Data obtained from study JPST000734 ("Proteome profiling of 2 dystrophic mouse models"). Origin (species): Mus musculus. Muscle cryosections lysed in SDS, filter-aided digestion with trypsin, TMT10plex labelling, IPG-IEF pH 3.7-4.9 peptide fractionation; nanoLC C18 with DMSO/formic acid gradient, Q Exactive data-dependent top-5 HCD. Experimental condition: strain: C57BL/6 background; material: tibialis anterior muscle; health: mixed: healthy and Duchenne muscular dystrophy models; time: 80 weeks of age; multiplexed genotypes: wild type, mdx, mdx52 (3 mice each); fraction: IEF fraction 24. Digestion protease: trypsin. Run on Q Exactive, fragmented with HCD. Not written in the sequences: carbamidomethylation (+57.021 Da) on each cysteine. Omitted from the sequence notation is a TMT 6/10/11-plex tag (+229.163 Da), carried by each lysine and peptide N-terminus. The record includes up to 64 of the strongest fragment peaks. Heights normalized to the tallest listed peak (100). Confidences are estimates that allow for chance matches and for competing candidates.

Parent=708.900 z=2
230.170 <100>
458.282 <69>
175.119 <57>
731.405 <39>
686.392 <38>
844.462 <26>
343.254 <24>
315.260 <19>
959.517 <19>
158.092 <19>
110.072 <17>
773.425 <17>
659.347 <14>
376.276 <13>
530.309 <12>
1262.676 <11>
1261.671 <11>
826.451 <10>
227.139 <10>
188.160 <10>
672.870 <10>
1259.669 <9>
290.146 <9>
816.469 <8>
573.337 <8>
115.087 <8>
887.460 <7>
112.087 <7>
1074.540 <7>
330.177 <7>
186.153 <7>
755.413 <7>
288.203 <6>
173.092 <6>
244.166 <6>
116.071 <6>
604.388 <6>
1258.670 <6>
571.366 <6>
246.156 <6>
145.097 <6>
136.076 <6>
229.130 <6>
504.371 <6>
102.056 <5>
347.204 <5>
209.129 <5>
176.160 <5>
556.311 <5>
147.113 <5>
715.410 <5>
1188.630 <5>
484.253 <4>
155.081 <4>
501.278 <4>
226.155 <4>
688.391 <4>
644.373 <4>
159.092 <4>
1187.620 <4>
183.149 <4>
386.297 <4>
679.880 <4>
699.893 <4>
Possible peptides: {"LDIDSAP(+15.99)ITAR": "75%", "another sequence or form": "25%"}
Fragment annotation:
- 112.087: imm R-NH3
- 145.097: int(TA-CO)
- 155.081: int(TA-H2O)
- 158.092: y1-NH3
- 173.092: int(TA)
- 175.119: y1
- 227.139: int(P(+15.99)I)
- 229.130: y2-NH3
- 230.170: intact tag
- 246.156: y2
- 315.260: a1
- 330.177: y3-NH3
- 343.254: b1
- 347.204: y3
- 458.282: b2
- 556.311: y5-NH3
- 571.366: b3
- 573.337: y5
- 644.373: y6
- 686.392: b4
- 699.893: p-H2O++
- 731.405: y7
- 755.413: b5-H2O
- 773.425: b5
- 816.469: a6
- 826.451: b6-H2O
- 844.462: b6
- 959.517: y9
- 1074.540: y10